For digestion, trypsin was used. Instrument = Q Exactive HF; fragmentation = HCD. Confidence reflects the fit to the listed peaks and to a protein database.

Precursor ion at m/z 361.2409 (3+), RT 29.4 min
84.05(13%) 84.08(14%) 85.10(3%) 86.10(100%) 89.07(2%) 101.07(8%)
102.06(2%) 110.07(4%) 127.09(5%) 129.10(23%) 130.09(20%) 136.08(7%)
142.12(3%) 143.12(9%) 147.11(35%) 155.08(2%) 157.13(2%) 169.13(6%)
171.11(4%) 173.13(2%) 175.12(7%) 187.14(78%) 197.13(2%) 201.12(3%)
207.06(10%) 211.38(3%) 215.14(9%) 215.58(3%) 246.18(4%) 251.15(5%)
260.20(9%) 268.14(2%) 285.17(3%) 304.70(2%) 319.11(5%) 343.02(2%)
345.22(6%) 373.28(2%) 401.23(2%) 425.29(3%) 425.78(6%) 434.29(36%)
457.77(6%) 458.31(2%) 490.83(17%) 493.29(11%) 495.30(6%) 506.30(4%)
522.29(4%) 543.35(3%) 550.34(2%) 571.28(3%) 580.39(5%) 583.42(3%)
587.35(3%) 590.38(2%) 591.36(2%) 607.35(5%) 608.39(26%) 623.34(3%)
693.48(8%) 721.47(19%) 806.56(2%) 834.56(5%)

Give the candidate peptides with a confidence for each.
TLQRPLLIK
How sure: 0.99

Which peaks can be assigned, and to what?
imm. Q-NH3	84.05
imm. K-NH3	84.08
imm. L/I	86.10
imm. Q	101.07
y_1-H2O	129.10
y_1-NH3	130.09
y_1	147.11
y_3^2	187.14
b_2-H2O	197.13
b_2	215.14
y_2	260.20
int(QR)	285.17
y_3	373.28
y_7-NH3^2	425.78
y_7^2	434.29
y_8^2	490.83
int(LQRP)	495.30
y_5	583.42

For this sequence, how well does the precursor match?
A theoretical m/z of 361.2412 puts the error at -1.0 ppm.

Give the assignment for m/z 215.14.
The ion b_2 gives the peak at m/z 215.14; it corresponds to the first 2 residues (TL), charge 1+.